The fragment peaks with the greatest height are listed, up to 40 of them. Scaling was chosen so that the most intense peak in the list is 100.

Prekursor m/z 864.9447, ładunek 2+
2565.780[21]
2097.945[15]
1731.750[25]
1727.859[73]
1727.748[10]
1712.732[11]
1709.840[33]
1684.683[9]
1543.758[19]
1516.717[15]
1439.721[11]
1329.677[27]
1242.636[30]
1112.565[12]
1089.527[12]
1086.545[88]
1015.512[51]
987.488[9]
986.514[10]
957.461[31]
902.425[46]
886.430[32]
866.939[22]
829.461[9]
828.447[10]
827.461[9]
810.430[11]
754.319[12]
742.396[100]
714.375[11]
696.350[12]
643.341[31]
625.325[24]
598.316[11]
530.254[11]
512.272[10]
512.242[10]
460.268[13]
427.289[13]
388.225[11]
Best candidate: AISQSGVALC[Carbamidomethyl]PWAVNR
How sure: fairly high, 90%
Also possible: none
Mods: carbamidomethylation on C10; Chemical formula: C75H121N23O22S; Calculated monoisotopic mass: 1727.8777 Da; Mass error: -1.7 ppm; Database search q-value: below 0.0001; Precursor neutral mass: 1727.875 Da; Residues whose order the peaks leave open: A1-Q4, G6-V7, P11-A13, V14-R16
Peak annotations:
- 388.225: y3
- 625.325: b7-H2O
- 643.341: b7
- 714.375: b8
- 742.396: y6
- 810.430: b9-NH3
- 827.461: b9
- 902.425: y7
- 987.488: b10
- 1015.512: y8
- 1086.545: y9
- 1242.636: y11
- 1329.677: y12
- 1439.721: y13-H2O

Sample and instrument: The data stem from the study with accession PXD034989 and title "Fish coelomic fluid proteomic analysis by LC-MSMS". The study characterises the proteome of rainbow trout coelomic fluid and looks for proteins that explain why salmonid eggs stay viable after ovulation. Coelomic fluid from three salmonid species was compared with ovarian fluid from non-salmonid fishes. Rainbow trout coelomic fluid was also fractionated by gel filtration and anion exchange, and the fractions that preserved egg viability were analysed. The peptides come from proteins digested with trypsin. The experiment used timsTOF Pro as its mass spectrometer.